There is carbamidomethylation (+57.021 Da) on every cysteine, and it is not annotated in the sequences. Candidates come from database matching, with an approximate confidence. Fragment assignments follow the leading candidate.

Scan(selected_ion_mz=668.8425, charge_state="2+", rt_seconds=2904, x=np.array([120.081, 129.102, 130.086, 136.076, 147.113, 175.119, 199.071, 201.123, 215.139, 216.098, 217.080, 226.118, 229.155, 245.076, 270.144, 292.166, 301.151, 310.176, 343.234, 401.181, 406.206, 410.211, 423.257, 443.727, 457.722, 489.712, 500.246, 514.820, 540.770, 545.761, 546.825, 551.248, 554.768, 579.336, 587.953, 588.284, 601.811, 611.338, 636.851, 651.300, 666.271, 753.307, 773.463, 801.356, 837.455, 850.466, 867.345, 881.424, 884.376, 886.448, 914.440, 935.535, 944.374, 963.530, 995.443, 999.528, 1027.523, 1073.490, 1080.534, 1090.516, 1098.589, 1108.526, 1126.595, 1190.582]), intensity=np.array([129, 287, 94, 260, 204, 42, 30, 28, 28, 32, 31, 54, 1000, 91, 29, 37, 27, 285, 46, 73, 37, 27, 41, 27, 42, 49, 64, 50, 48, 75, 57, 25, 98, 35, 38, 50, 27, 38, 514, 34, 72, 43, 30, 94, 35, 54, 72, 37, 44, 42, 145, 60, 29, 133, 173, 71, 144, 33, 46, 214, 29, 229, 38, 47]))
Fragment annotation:
y1 +K: 147.11
y2 +Y: 310.18
y3 +I: 423.26
y7: 837.46
y10++ +EVR: 611.34
b2 +DE: 245.08
b4 +VR: 500.25
b7 +PGM[Oxidation]: 801.36
b7++: 401.18
b8 +L: 914.44
b8++: 457.72
b9 +I: 1027.52
b10 +Y: 1190.58
y1-H2O: 129.10
y1-NH3: 130.09
y2-H2O: 292.17
y10-CH4SO++: 579.34
b9-CH4SO: 963.53
b10-CH4SO: 1126.60
a2: 217.08
a8: 886.45
a9: 999.53
precursor-CH4SO++: 636.85
immonium Y: 136.08
Candidates, best first:
  DEVRPGM[Oxidation]LIYK: strong, 90%
Elemental formula: C59H97N15O18S
Theoretical neutral mass: 1335.6857 Da
Precursor mass error: -11.4 ppm
Intensity explained: 47%
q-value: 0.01
Protein: TonB-dependent receptor, plug (PBR_1734, D8DW13)
Taxon: Segatella baroniae
Measured neutral mass: 1335.670 Da

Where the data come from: Sample: Segatella baroniae B14. Conditions of this sample: strain: B14; material: cells; medium: M2-B. Digestion protease: trypsin. Spectra from Q Exactive HF, fragmentation method HCD.